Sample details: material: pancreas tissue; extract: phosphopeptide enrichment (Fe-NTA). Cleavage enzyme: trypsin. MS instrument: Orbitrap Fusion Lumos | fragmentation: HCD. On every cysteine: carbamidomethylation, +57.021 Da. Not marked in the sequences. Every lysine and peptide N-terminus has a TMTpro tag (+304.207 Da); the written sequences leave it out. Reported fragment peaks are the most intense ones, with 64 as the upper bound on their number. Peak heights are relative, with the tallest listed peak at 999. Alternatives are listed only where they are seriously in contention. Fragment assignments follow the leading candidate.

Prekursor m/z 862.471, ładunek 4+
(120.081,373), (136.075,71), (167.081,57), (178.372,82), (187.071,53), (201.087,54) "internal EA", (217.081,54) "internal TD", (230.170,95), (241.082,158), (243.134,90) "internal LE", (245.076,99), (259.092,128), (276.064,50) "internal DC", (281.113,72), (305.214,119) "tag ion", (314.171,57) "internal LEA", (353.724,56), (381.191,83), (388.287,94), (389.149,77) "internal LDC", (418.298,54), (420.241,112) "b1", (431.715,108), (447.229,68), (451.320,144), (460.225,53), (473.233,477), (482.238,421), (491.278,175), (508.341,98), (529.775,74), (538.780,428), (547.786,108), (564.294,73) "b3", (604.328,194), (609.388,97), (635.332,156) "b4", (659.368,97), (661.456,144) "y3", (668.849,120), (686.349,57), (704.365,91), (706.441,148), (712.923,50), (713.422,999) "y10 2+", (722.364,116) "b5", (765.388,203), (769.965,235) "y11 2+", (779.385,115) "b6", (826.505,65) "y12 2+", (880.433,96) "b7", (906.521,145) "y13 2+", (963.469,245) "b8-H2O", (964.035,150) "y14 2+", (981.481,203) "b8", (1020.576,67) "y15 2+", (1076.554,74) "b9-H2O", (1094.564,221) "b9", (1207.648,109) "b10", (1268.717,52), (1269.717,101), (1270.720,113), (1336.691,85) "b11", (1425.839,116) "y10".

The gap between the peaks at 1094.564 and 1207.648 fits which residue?
The distance between the peaks is 113.084, which fits the residue mass of leucine or isoleucine (L/I), 113.084.

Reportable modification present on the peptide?
No.

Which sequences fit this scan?
DGSASGTTLLEALDCILPPTRPTDKPL 99%

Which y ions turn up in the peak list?
y3, y10, y11, y12, y13, y14 and y15.